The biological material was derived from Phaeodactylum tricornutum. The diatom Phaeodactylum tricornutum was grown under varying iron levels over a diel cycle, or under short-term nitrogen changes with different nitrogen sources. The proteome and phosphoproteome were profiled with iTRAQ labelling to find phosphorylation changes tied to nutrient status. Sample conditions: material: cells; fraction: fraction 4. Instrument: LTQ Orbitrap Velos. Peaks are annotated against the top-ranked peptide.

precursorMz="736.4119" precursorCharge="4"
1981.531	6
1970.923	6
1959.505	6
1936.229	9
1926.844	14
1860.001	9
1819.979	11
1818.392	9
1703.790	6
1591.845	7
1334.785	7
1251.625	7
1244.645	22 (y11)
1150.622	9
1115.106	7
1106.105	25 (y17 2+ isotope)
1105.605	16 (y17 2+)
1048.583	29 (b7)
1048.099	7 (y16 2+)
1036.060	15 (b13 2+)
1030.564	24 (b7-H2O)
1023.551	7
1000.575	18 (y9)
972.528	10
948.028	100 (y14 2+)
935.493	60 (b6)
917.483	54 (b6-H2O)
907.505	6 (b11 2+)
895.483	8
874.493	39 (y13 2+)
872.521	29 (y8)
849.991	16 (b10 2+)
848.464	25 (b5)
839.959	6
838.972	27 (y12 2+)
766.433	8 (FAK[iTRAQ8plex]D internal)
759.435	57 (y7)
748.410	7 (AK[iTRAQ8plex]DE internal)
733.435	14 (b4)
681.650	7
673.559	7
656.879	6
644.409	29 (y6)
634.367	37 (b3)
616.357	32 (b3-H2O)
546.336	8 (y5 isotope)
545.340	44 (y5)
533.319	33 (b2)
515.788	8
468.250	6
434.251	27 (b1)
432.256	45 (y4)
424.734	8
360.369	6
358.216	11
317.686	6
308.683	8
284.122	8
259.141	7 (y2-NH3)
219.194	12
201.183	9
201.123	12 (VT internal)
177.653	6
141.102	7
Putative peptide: [iTRAQ8plex]-EVTVDSIFAK[iTRAQ8plex]DEQIDVLGVTR (prob. 0.99)
Precursor mass error: -1.2 ppm | Intensity explained: 77% | Bonds covered: 17 of 20 | Order not fixed by the main ion series: G18-R21